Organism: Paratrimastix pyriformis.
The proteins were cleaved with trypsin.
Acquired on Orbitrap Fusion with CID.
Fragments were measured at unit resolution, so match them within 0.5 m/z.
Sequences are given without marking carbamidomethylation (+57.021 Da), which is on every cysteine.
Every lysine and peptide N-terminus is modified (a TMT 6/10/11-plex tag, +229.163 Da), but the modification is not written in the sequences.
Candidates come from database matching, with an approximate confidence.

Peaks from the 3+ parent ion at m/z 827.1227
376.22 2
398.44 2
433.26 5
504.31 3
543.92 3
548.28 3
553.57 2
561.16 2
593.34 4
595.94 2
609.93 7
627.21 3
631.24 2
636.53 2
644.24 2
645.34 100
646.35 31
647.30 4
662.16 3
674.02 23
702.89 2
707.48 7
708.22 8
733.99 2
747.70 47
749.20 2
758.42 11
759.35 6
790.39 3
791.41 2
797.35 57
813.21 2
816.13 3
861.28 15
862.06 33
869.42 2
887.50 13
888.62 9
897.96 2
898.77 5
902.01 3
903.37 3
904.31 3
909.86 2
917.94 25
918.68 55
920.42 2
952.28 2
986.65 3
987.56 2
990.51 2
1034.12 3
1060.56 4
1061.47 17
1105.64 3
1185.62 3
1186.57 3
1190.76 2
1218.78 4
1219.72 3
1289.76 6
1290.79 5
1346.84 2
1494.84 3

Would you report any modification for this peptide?
No modifications to list.

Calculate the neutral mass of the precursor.
It is 2478.346 Da, since (m/z − 1.00728) × 3 gives that value.

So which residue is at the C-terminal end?
Lysine [K].

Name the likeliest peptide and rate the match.
1. FGNIELSDIAGFVELPDGK (99%)

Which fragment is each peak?
y1 376.22; y2 433.26; b9^2 609.93; y4 645.34; y4 isotope 646.35; b11^2 674.02; b12^2 747.70; y5 758.42; y5 isotope 759.35; b5 790.39; b5 isotope 791.41; b13^2 797.35; b14^2 861.28; y6 887.50; y6 isotope 888.62; b6 903.37; b15^2 917.94; y7 986.65; y7 isotope 987.56; b7 990.51; b8 1105.64; b9 1218.78; b9 isotope 1219.72; b10 1289.76; b10 isotope 1290.79; b11 1346.84

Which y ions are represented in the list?
y1, y2, y4, y5, y6 and y7.

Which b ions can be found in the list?
b5, b6, b7, b8, b9, b10, b11, b12, b13, b14 and b15.

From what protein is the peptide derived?
Cilia- and flagella-associated protein 44 (PAPYR_294, A0ABQ8UVC0), residues 1103 to 1121.

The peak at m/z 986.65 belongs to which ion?
mz=986.65; ion=y7; description=the last 7 residues (VELPDGK), charge 1+